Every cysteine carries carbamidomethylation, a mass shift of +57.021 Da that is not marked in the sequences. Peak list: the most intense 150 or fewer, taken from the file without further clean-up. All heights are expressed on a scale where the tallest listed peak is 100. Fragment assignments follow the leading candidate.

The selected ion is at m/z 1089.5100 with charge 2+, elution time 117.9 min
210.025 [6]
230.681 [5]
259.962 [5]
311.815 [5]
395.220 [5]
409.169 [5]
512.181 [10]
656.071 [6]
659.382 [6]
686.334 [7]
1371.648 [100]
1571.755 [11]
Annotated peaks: 659.382 (y5); 1371.648 (y11); 686.334 (y11(2+)); 1571.755 (y13)
Leading candidate: GCEFLSIPSSYYDNLKER
ID confidence: tentative, 60%

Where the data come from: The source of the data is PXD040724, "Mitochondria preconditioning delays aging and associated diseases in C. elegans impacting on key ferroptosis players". Species: Caenorhabditis elegans. Conditions of this sample: material: whole worms; extract: tryptic digest of worm lysate. Enzymatic digestion was performed using trypsin. Spectra from Q Exactive.